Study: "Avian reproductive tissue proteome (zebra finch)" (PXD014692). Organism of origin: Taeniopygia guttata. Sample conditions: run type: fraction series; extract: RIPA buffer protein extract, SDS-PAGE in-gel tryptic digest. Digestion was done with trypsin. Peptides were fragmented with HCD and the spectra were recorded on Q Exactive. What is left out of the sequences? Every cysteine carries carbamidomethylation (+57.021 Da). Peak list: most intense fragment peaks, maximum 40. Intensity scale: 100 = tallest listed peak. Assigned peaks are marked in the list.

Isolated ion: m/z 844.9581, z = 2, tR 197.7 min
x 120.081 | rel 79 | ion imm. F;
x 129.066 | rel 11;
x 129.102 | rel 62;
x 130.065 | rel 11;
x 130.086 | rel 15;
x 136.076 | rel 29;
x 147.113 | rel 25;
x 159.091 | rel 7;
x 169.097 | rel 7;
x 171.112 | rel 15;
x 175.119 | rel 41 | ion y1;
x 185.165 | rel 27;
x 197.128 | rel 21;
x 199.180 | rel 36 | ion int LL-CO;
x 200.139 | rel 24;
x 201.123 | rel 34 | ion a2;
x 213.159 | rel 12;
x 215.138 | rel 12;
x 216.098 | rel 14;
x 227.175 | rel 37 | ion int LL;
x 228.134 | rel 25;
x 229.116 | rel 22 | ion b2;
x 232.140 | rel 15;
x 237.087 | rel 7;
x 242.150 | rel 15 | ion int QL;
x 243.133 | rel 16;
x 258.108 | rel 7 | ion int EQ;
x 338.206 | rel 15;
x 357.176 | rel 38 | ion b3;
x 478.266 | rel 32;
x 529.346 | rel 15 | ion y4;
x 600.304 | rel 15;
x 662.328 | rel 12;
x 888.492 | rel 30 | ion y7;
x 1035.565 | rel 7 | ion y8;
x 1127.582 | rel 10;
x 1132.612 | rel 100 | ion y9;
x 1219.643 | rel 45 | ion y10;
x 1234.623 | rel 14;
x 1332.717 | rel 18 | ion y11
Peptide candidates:
1. VEQLSPFPFDLLQR (near certain, 99%)
Molecular formula: C79H121N19O22 | Backbone bonds with an ion: 8 of 13 | Source protein: 2-oxoglutarate dehydrogenase complex component E1 (OGDH, A0A674HR82) | Protein's organism: Taeniopygia guttata